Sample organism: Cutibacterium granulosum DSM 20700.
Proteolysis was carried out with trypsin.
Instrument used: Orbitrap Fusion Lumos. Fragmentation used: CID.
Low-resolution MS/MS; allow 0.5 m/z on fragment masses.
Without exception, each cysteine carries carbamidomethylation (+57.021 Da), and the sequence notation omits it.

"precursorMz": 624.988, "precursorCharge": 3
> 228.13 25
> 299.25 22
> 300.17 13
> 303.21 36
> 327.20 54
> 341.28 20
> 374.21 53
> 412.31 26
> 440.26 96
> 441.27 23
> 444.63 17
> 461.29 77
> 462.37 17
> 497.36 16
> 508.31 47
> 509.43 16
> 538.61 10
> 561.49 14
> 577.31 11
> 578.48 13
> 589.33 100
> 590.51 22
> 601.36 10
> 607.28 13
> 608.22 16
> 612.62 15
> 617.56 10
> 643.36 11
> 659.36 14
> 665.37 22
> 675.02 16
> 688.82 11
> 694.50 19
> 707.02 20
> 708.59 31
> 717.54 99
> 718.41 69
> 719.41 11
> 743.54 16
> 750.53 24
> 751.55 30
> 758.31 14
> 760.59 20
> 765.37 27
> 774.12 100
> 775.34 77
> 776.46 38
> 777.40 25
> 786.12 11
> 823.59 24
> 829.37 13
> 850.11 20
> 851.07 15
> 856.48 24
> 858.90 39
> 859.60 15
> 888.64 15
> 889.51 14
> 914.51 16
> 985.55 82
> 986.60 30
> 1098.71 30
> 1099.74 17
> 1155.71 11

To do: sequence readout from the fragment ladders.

For the precursor at m/z 624.988 in charge state 3+, the neutral mass is 1871.942 Da.

y series | from C-terminus | start H2O + H+ (19.018):
y2 303.21: +284.19 = a gap (could be F + H, or H + M(+15.99), or K/Q + R, in either order)
y3 374.21: +71.00 = A
y4 461.29: +87.08 = S
y5 589.33: +128.04 = K/Q
y6 718.41: +129.08 = E
Last y ion to MH+: 1154.54 = an open gap

b ladder as read from the N-terminus, with a proton (1.007) as the base:
b ion 228.13: +227.12 = a gap (could be A + R, or K/Q + V, or L/I + N, in either order)
b ion 327.20: +99.07 = V
b ion 440.26: +113.06 = L/I
b ion 497.36: +57.10 = G
b ion 743.54: +246.18 = a gap (could be D + M, or F + V, or M(+15.99) + V, in either order)
b ion 856.48: +112.94 = L/I
b ion 985.55: +129.07 = E
b ion 1098.71: +113.16 = L/I
b ion 1155.71: +57.00 = G

Result: [227.12 Da]VLG[246.18 Da]LELGE(K/Q)SA[284.19 Da], incomplete where a mass is shown. Leu and Ile weigh the same, so both are written L.

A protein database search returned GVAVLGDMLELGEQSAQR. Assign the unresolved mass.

GVA weighs 227.127, for the gap of 227.12.
DM weighs 246.067, for the gap of 246.18.
QR weighs 284.160, for the gap of 284.19.
Calculated mass 1871.941 Da; observed 1871.942 Da.

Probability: 99%
Assigned peaks: 228.13 [b3]; 299.25 [a4]; 303.21 [y2]; 327.20 [b4]; 374.21 [y3]; 412.31 [a5]; 440.26 [b5]; 441.27 [b5 isotope]; 461.29 [y4]; 462.37 [y4 isotope]; 497.36 [b6]; 578.48 [b12 2+]; 589.33 [y5]; 590.51 [y5 isotope]; 688.82 [y12 2+]; 707.02 [b14 2+]; 717.54 [y13 2+]; 718.41 [y6]; 719.41 [y6 isotope]; 743.54 [b8]; 750.53 [b15 2+]; 774.12 [y14 2+]; 786.12 [b16 2+]; 823.59 [y15 2+]; 850.11 [b17 2+ or y16-H2O 2+]; 856.48 [b9]; 858.90 [y16 2+]; 985.55 [b10]; 986.60 [b10 isotope]; 1098.71 [b11]; 1099.74 [b11 isotope]; 1155.71 [b12]